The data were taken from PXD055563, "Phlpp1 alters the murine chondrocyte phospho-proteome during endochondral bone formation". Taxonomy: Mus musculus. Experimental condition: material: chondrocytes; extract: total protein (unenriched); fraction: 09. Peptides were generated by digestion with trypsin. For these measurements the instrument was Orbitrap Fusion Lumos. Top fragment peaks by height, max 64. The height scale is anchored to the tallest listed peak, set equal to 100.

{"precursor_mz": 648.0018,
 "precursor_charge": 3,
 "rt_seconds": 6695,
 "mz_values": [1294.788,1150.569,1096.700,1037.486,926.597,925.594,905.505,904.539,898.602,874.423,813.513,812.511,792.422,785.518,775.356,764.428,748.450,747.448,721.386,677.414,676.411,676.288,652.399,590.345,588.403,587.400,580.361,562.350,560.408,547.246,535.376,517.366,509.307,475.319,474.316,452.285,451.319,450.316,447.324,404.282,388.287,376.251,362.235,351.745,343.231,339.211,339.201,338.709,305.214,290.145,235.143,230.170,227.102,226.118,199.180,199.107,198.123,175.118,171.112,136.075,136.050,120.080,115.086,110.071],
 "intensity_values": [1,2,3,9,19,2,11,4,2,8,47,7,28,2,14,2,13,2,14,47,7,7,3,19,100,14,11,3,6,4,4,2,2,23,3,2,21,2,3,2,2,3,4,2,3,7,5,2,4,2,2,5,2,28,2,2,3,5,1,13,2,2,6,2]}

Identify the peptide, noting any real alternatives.
[TMTpro]-AVDMALYVVEQEDR
P(correct): 99%

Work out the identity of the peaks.
136.075 -> Imm-Y; 175.118 -> y1+; 290.145 -> y2+; 305.214 -> tag ion; 376.251 -> b1+; 447.324 -> a2+; 475.319 -> b2+; 547.246 -> y4+; 562.350 -> a3+; 590.345 -> b3+; 676.288 -> y5+; 721.386 -> b4+; 764.428 -> a5+; 775.356 -> y6+; 792.422 -> b5+; 874.423 -> y7+; 905.505 -> b6+; 1037.486 -> y8+; 1150.569 -> y9+

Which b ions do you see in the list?
b1, b2, b3, b4, b5 and b6.

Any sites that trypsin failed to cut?
There are none.

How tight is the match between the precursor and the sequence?
Calculated m/z 648.0019 implies an error of -0.1 ppm.

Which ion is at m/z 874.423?
m/z: 874.423 | Ion: y7+ | Description: the last 7 residues (VVEQEDR), charge 1+